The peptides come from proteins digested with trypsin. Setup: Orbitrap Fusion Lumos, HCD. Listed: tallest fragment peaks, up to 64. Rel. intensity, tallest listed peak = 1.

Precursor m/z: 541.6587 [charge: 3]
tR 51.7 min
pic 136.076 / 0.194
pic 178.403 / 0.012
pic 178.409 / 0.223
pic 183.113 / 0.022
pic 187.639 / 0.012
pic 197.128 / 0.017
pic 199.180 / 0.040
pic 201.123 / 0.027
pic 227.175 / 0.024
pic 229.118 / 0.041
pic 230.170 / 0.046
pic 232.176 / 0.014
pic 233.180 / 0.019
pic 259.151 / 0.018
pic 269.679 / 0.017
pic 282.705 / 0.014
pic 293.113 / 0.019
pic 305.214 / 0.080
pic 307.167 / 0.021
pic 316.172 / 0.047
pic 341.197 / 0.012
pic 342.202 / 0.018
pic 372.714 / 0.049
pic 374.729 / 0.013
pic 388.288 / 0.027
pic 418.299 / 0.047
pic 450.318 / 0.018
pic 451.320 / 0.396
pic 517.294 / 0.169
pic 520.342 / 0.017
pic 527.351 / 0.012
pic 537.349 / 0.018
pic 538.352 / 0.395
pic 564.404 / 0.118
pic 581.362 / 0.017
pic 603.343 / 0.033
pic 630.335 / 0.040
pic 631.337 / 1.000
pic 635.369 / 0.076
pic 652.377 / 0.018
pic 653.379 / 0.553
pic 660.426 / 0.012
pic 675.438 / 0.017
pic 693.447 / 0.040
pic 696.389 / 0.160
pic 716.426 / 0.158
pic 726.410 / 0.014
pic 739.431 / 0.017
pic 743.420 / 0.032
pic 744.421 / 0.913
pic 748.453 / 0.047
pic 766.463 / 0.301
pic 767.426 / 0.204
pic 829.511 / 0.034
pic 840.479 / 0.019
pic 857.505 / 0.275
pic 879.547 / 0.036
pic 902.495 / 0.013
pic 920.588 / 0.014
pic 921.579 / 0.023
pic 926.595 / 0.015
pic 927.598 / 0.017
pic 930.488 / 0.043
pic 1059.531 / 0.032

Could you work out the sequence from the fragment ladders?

The precursor ion (m/z 541.6587, charge 3+) has a neutral mass of 1621.954 Da.

The y ladder begins at 19.018 (water plus a proton) and is read from the C-terminus:
y1 451.320: +432.302 = K(+304.21)
y2 538.352: +87.032 = S
y3 653.379: +115.027 = D
y4 766.463: +113.084 = L/I
y5 879.547: +113.084 = L/I
Subtract the last y ion from the whole peptide (MH+): 743.41 = an unresolved gap

b ladder (N-terminus first), start = proton (1.007):
b2 517.294: +516.287 = possibly D + P, after taking off the terminal +304.21 (order not shown)
b3 631.337: +114.043 = N
b4 744.421: +113.084 = L/I
b5 857.505: +113.084 = L/I

Sequence with mass gaps: [516.287 Da]NLLLDSK[+304.2071]. Mass does not tell L from I, so L stands for either.

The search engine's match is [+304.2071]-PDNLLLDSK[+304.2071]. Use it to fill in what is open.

516.287: [+304.2071]-PD, 516.287 by calculation
Its calculated mass is 1621.954 Da, and the precursor gives 1621.954.

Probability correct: 99%
Fragment assignments:
| m/z | ion |
|---|---|
| 199.180 | int. LL-CO |
| 201.123 | int. LD-CO |
| 227.175 | int. LL |
| 229.118 | int. LD |
| 269.679 | y2^2+ |
| 305.214 | intact tag |
| 342.202 | int. LLD |
| 374.729 | y4-H2O^2+ |
| 451.320 | y1 |
| 517.294 | b2 |
| 520.342 | y2-H2O |
| 538.352 | y2 |
| 603.343 | a3 |
| 631.337 | b3 |
| 635.369 | y3-H2O |
| 653.379 | y3 |
| 716.426 | a4 |
| 726.410 | b4-H2O |
| 744.421 | b4 |
| 748.453 | y4-H2O |
| 766.463 | y4 |
| 829.511 | a5 |
| 840.479 | b5-NH3 |
| 857.505 | b5 |
| 879.547 | y5 |